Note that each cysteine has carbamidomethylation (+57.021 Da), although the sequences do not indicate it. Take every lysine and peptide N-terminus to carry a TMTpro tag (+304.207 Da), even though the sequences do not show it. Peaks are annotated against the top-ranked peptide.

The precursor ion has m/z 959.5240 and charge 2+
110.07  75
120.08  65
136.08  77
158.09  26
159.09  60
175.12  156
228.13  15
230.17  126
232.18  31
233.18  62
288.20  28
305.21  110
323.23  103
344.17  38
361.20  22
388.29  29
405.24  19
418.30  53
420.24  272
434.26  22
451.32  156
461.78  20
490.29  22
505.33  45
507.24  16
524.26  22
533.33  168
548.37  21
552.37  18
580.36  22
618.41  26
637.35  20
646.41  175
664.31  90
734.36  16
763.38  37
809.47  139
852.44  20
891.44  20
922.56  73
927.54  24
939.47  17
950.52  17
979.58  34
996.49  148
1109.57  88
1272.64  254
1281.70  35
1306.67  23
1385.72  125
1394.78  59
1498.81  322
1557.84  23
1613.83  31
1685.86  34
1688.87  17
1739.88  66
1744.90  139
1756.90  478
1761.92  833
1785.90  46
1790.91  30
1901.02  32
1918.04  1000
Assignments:
* 136.08 = imm. Y
* 158.09 = y1-NH3
* 159.09 = imm. W
* 175.12 = y1
* 305.21 = intact tag
* 344.17 = y2-NH3
* 361.20 = y2
* 420.24 = b1
* 505.33 = a2
* 507.24 = y3-NH3
* 524.26 = y3
* 533.33 = b2
* 618.41 = a3
* 637.35 = y4
* 646.41 = b3
* 734.36 = y5-NH3
* 809.47 = b4
* 852.44 = y6
* 922.56 = b5
* 939.47 = y7
* 950.52 = precursor-H2O^2+
* 979.58 = b6
* 996.49 = y8
* 1109.57 = y9
* 1272.64 = y10
* 1281.70 = b9
* 1385.72 = y11
* 1394.78 = b10
* 1498.81 = y12
* 1557.84 = b11
* 1918.04 = precursor
Peptide: DLIYLGSTNLYWR (confident)
Mods: only the fixed ones
Calculated mass: 1917.0321 Da
Matched intensity: 56%
Bonds covered: 11 of 12
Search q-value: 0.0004
Protein match: F-box only protein 4 isoform X3 (FBXO4, A0A9F5IVG3)
Species: Python bivittatus

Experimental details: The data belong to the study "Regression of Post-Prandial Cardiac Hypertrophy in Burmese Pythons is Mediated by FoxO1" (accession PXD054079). Sample source (organism): Python bivittatus. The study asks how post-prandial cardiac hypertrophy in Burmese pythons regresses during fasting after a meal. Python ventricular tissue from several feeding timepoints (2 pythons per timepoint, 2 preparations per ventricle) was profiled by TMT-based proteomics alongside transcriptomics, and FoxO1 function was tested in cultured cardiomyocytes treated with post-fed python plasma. Experimental condition: material: heart ventricle tissue; mixed: pooled feeding timepoints (TMT multiplex). The protease used was trypsin. MS instrument: Q Exactive HF-X. Fragment m/z values are singly charged equivalents where a charge could be assigned, and as recorded otherwise.